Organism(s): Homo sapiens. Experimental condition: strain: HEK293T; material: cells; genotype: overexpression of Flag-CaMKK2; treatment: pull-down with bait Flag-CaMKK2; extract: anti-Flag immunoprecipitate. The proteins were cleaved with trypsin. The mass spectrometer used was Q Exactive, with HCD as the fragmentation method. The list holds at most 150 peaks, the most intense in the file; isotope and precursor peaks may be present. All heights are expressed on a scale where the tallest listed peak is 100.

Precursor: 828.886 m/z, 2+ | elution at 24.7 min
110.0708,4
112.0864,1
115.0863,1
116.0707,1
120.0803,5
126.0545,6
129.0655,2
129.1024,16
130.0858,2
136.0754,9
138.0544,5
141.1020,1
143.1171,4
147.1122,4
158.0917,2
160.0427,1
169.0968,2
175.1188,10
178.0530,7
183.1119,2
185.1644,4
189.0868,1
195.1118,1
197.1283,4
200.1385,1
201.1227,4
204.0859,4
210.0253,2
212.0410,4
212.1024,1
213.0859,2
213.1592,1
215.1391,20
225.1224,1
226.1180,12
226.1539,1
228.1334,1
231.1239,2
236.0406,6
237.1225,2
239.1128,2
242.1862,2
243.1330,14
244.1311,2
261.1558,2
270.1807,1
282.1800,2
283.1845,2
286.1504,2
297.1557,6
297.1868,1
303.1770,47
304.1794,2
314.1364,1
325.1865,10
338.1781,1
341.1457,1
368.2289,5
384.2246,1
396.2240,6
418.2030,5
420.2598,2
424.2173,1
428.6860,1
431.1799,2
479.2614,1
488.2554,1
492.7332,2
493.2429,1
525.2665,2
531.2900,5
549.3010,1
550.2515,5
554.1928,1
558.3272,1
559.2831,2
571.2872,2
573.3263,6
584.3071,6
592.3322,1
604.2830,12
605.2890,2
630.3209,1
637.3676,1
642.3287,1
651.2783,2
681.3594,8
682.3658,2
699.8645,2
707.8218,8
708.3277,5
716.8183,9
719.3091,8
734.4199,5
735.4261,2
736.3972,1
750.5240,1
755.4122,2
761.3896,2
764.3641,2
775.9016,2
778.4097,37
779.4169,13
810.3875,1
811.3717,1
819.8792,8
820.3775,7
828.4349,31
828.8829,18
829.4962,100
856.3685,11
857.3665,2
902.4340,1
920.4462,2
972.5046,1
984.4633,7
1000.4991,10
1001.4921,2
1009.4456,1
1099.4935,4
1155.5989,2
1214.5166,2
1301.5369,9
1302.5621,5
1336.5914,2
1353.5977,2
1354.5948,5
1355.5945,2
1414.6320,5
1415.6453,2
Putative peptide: EILSDDKHDWDQR, probability 0.99
Monoisotopic mass: 1655.7540 Da
Protein: CLIP-associating protein 2 (CLASP2, O75122)
Residues: 97-109
Identified fragments: y1 175.1188, y2 303.1770, y3 418.2030, y4 604.2830, y5 719.3091, y6 856.3685, y6^2 428.6860, y7 984.4633, y7^2 492.7332, y8 1099.4935, y8^2 550.2515, y9 1214.5166, y10 1301.5369, y10^2 651.2783, y11 1414.6320, y11^2 707.8218, y12^2 764.3641, b2 243.1330, b11 1354.5948, y1-NH3 158.0917, y2-NH3 286.1504, b2-H2O 225.1224, b8-H2O 920.4462, b11-H2O 1336.5914, a2 215.1391, parent-H2O^2 819.8792, parent^2 828.8829, internal-LS-H2O 183.1119, internal-LS 201.1227, internal-DK 244.1311, internal-LSDD 431.1799, immonium H 110.0708, immonium R-NH3 112.0864, y2 M+1 304.1794, y4 M+1 605.2890, y11^2 M+1 708.3277, parent-H2O^2 M+1 820.3775, y6 M+1 857.3665, b11 M+1 1355.5945, y11 M+1 1415.6453